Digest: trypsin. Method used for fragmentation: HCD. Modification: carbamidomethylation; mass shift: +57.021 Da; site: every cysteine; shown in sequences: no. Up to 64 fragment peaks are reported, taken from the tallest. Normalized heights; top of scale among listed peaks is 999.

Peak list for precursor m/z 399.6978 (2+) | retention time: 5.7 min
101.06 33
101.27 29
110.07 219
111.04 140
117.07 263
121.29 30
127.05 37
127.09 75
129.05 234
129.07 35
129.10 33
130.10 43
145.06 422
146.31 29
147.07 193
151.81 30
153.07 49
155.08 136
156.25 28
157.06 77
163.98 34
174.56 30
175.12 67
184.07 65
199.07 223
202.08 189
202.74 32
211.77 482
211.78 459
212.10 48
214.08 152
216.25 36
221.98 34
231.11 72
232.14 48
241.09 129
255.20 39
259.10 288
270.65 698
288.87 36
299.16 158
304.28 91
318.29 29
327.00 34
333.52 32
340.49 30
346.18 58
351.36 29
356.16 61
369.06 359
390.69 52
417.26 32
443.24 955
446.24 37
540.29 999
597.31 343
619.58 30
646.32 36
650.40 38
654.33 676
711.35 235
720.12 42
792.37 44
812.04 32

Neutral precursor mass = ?
Evaluating 2 × (m/z − 1.00728) gives 797.381 Da.

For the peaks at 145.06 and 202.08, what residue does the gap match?
Observed difference: 57.02. Matching residue: glycine (G). Residue mass: 57.02.

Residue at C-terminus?
Arginine, symbol R.

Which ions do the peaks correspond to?
117.07 (a2); 127.05 (b2-H2O); 127.09 (GP-CO internal); 145.06 (b2); 155.08 (GP internal); 175.12 (y1); 184.07 (b3-H2O); 202.08 (b3); 212.10 (PN internal); 231.11 (a4); 232.14 (y2); 241.09 (b4-H2O); 259.10 (b4); 270.65 (y5^2+); 299.16 (y6^2+); 346.18 (y3); 356.16 (b5); 390.69 (precursor-H2O^2+); 443.24 (y4); 540.29 (y5); 597.31 (y6); 654.33 (y7); 711.35 (y8)

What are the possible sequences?
SGGGPPNGR, probability 0.99

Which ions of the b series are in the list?
b2, b3, b4 and b5.